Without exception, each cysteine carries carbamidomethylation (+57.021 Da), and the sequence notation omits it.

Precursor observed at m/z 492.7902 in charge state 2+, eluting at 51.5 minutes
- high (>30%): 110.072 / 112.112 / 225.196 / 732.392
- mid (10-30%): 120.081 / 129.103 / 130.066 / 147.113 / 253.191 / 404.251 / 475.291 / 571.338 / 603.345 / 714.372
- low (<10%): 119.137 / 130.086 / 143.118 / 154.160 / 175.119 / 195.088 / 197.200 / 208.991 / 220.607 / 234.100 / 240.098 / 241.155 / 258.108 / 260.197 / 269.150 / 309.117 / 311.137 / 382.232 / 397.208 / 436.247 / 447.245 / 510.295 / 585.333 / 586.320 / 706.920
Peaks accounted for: [(112.11, "a1"), (129.10, "y1-H2O"), (130.09, "y1-NH3"), (147.11, "y1"), (225.20, "a2"), (240.10, "EQ-H2O internal"), (253.19, "b2"), (258.11, "EQ internal"), (260.20, "y2"), (382.23, "b3"), (404.25, "y4"), (475.29, "y5"), (510.30, "b4"), (585.33, "y6-H2O"), (586.32, "y6-NH3"), (603.35, "y6"), (714.37, "y7-H2O"), (732.39, "y7")]
Leading candidate: [Delta:H(2)C(2)]-LLEQAGSLK
P(correct): 80%
Alternatives: none of these 20%

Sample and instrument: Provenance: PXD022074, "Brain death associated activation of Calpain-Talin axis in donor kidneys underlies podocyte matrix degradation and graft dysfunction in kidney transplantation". The sample analysed here came from Homo sapiens. Conditions of this sample: run type: fraction series; material: kidney cortex biopsy, pooled; fraction: gel slice 16. Peptides were generated by digestion with trypsin. Instrument used: Q Exactive HF.